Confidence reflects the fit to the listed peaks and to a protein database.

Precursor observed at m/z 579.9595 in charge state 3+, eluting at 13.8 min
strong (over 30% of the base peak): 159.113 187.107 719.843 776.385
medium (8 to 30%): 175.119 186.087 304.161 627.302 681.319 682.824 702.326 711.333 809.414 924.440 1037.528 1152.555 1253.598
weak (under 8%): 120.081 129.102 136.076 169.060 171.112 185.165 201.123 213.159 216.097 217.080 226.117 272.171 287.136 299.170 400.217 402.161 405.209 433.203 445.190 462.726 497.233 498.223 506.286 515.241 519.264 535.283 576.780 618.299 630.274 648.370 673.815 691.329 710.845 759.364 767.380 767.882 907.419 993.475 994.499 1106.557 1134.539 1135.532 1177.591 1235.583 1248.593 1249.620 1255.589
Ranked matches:
- SVIGQTDLDKTFEER [0.99]
Modifications: none | Molecular formula: C74H120N20O28 | Calculated monoisotopic mass: 1736.8581 Da | Bonds covered: 12 of 14 | Precursor neutral mass: 1736.857 Da | Stretches of unproven order: S1-V2, T11-F12
Labelled peaks: y1 175.119; y2 304.161; y3 433.203; y5 681.319; y6 809.414; y6²⁺ 405.209; y7 924.440; y7²⁺ 462.726; y8 1037.528; y8²⁺ 519.264; y9 1152.555; y9²⁺ 576.780; y10 1253.598; y10²⁺ 627.302; y11²⁺ 691.329; y12²⁺ 719.843; y13²⁺ 776.385; b2 187.107; y2-NH3 287.136; y7-NH3 907.419; y9-H2O 1134.539; y9-NH3 1135.532; y10-H2O 1235.583; y10-H2O²⁺ 618.299; y11-NH3²⁺ 682.824; y12-H2O²⁺ 710.845; y12-NH3²⁺ 711.333; y13-H2O²⁺ 767.380; a2 159.113; internal-IG 171.112; internal-VI-CO 185.165; internal-GQ 186.087; internal-VI 213.159; internal-TD 217.080; internal-IGQ 299.170; internal-IGQT 400.217; internal-GQTD 402.161; internal-TDLD 445.190; imm(F) 120.081; y13-H2O²⁺+i 767.882

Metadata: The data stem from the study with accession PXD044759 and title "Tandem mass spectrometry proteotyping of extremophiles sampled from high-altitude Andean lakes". Conditions of this sample: organism: unclassified Chromatiaceae bacterium; strain: isolate SS13; material: cells. The proteins had been digested by trypsin. Spectrometer: Q Exactive HF.